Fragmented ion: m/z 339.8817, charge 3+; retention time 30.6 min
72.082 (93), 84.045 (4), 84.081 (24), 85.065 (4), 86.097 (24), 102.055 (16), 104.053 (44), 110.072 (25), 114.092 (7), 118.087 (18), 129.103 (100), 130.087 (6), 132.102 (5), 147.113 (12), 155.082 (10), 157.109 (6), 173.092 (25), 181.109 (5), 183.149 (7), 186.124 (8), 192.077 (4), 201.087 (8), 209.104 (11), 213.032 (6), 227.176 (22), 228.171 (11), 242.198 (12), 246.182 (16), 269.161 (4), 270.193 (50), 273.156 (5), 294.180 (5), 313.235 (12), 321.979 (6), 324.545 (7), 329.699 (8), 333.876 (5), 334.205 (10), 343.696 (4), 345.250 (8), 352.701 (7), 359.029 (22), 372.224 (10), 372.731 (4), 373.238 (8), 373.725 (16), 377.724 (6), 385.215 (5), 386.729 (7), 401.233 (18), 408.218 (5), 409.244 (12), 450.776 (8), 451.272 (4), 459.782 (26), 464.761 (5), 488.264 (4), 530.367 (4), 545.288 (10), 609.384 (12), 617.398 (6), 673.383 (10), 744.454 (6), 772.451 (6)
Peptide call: RLMSGKVKV
Chance of being right: 0.99
Formula: C44H84N14O11S | Calculated mass: 1016.6165 Da | Share of listed intensity explained: 49% | Bond coverage: 7 of 8 | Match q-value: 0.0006 | Residues whose order the peaks leave open: R1-L2
Fragment ions: 118.09 is y1, 246.18 is y2, 345.25 is y3, 530.37 is y5, 617.40 is y6, 270.19 is b2, 401.23 is b3, 488.26 is b4, 545.29 is b5, 673.38 is b6, 772.45 is b7, 386.73 is b7++, 450.78 is b8++, 228.17 is y2-H2O, 377.72 is b7-H2O++, 242.20 is a2, 373.24 is a3, 744.45 is a7, 333.88 is prec-H2O+++, 334.21 is prec-NH3+++, 186.12 is internal-GK, 273.16 is internal-SGK, 372.22 is internal-SGKV, 72.08 is imm V, 84.08 is imm K-NH3, 86.10 is imm L/I, 104.05 is imm M

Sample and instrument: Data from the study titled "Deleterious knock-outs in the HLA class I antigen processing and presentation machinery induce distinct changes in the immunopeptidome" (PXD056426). The specimen is from Homo sapiens. Sample conditions: strain: HAP1; material: cultured cells; extract: HLA class I immunopeptides (W6/32 immunoprecipitation). Protease treatment was omitted before the peptides were measured. Spectra from Q Exactive HF, fragmentation method HCD.